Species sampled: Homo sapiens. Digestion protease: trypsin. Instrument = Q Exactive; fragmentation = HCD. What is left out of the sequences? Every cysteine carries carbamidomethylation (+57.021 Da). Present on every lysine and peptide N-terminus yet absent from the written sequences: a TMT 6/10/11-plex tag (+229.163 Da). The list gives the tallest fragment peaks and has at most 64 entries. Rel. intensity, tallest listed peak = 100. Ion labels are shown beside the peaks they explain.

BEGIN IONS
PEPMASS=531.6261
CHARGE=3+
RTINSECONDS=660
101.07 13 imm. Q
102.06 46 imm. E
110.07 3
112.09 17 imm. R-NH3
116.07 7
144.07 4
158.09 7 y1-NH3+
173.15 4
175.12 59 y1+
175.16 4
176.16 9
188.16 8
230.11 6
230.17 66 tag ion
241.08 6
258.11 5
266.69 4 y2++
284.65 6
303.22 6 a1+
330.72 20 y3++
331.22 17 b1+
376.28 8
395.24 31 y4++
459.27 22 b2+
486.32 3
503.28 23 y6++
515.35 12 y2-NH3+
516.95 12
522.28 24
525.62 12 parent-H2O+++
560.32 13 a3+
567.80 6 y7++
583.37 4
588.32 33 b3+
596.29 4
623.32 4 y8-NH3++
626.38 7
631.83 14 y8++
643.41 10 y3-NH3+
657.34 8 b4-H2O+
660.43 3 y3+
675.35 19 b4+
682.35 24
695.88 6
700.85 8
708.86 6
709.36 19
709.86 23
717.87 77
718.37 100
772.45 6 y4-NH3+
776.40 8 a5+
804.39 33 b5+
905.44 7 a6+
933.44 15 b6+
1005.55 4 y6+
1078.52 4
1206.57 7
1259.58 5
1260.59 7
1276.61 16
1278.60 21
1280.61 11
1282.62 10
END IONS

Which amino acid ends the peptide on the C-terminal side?
R, arginine.

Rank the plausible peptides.
1) TQESEEQKR 99%